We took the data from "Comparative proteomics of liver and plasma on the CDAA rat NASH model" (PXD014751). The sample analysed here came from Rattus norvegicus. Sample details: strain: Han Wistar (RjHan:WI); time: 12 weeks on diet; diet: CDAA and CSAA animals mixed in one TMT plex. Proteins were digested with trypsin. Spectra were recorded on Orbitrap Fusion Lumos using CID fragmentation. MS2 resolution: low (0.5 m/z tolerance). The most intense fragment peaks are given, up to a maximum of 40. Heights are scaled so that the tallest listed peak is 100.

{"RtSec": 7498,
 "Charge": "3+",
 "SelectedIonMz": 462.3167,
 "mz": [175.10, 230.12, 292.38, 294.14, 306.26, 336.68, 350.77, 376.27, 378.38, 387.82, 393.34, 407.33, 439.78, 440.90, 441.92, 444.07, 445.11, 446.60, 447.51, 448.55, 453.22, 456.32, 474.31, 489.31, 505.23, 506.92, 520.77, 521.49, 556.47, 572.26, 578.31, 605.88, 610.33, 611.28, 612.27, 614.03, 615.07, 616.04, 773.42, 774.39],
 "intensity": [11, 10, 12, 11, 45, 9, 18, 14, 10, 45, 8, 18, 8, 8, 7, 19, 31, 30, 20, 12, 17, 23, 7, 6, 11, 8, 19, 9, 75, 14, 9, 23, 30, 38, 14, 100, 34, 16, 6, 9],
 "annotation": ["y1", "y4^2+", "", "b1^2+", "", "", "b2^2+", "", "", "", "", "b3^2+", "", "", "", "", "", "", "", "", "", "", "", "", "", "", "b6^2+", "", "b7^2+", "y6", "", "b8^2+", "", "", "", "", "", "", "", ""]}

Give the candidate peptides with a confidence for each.
[+229.1629]-K[+229.1629]LLGGLAVR
Probability correct: 99%

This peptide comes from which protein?
Small ribosomal subunit protein uS3 (Rps3, P62909), residues 108 to 116 (not unique: other genes encoding it, 2).

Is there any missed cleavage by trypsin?
1, namely after K1.

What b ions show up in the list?
b1, b2, b3, b6, b7 and b8.

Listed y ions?
y1, y4 and y6.